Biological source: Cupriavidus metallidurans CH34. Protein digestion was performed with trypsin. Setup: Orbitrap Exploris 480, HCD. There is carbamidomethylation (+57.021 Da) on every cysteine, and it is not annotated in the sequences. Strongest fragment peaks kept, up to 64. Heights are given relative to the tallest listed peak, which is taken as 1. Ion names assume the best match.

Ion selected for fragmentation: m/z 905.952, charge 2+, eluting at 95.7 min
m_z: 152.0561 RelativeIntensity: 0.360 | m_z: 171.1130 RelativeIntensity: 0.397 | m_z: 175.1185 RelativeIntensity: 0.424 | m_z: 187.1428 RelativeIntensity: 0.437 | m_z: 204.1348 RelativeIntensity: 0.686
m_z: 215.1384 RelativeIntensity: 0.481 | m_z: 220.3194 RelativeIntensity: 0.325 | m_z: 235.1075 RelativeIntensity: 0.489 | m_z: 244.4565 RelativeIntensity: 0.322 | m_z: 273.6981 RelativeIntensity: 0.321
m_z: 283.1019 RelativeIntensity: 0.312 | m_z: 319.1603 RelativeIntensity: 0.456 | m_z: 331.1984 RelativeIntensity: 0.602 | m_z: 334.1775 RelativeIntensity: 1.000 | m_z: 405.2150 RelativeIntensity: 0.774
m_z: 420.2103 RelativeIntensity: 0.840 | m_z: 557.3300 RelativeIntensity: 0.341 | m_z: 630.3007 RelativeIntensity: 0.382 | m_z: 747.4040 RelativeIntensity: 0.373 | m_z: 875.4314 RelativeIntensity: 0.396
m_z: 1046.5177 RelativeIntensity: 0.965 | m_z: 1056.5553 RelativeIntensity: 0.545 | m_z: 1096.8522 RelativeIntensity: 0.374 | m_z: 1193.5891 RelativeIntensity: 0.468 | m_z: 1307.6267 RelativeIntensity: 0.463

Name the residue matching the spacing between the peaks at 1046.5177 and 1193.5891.
A residue mass of 147.0684, that of phenylalanine (F), matches the observed gap of 147.0714.

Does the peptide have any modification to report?
Yep: deamidation on N16.

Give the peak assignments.
* 334.1775 = b(3)
* 1046.5177 = y(11)
* 420.2103 = y(4)
* 405.2150 = b(4)
* 204.1348 = y(2)
* 235.1075 = internal-YA
* 215.1384 = internal-IT
* 1193.5891 = y(12)
* 1307.6267 = y(13)
* 319.1603 = y(3)
* 187.1428 = internal-IT-CO
* 171.1130 = b(2)

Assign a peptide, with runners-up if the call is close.
#1 GLYAVNFGGGQVDITN(+0.98)GK	99%

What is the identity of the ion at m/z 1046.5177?
m/z 1046.5177, ion y(11), the last 11 residues (GGGQVDITNGK), charge 1+.

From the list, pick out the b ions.
b2, b3 and b4.